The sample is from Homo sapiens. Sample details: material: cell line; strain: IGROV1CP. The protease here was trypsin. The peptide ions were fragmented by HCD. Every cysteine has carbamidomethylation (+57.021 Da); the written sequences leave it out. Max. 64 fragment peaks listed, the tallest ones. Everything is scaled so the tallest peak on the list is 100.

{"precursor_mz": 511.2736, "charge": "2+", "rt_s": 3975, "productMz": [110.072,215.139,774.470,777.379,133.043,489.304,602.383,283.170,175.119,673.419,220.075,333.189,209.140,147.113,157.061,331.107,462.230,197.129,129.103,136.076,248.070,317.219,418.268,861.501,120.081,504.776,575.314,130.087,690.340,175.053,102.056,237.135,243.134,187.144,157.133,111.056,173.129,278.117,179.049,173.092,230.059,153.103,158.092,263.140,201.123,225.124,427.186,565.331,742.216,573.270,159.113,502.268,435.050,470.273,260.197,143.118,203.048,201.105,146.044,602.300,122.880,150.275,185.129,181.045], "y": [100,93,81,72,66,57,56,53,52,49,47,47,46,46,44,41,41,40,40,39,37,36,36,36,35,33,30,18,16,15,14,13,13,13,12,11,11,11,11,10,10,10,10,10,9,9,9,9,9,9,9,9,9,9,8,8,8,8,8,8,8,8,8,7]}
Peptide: CSTAIATGLK
How sure: 0.99
Modified residues: only the fixed ones; Monoisotopic mass: 1020.5274 Da; Share of listed intensity explained: 39%; Bond coverage: 9 of 9; Source protein: Kinesin-like protein KIFC1 (KIFC1, Q9BW19); Precursor neutral mass: 1020.533 Da; Residues whose order the peaks leave open: none
Matched peaks: 774.470 is y8 | 133.043 is a1 | 489.304 is y5 | 602.383 is y6 | 673.419 is y7 | 220.075 is a2 | 147.113 is y1 | 331.107 is b3-H2O | 129.103 is y1-H2O | 248.070 is b2 | 317.219 is y3 | 418.268 is y4 | 861.501 is y9 | 130.087 is y1-NH3 | 230.059 is b2-H2O | 502.268 is p-H2O^2 | 260.197 is y2